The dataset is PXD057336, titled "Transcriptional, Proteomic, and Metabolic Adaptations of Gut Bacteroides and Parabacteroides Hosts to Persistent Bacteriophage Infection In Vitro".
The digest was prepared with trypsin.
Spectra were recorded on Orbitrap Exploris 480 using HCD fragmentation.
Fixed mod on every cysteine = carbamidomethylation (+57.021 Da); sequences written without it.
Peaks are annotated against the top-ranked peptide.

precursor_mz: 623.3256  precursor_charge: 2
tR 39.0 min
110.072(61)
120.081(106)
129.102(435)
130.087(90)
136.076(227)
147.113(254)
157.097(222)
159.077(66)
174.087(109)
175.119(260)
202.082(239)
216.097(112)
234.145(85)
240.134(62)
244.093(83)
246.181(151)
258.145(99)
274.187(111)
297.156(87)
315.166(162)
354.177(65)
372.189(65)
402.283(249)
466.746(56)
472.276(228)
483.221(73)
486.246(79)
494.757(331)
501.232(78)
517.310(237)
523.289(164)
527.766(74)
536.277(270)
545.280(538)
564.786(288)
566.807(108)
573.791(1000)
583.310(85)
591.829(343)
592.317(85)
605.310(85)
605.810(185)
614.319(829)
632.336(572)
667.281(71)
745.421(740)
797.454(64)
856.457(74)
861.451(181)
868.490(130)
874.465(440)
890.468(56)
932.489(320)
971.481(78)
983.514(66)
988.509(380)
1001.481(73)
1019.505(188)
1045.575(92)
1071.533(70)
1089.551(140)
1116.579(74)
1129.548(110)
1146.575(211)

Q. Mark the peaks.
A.
a2	129.10
b2	157.10
internal GT	159.08
y1	175.12
internal TN	216.10
b3-H2O	240.13
internal NE	244.09
b3	258.15
y2	274.19
b4-H2O	354.18
b4	372.19
y3	402.28
b5-H2O	483.22
y8-NH3++	486.25
y8++	494.76
b5	501.23
y4	517.31
y9++	545.28
y10-H2O++	564.79
y10++	573.79
b6	614.32
y5	632.34
y6	745.42
y7-H2O	856.46
y7	874.47
y8-NH3	971.48
y8	988.51
b10	1071.53
y9	1089.55
y10-NH3	1129.55
y10	1146.58

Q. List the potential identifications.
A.
* VGTNELDDKVR - 99%
Apparently also in the isolation window: NSLANM[Oxidation]KPEVK (2+), giving y1 147.11, b2 202.08, y2 246.18, b3 315.17, y4 472.28, y7 861.45, y8 932.49, y9 1045.58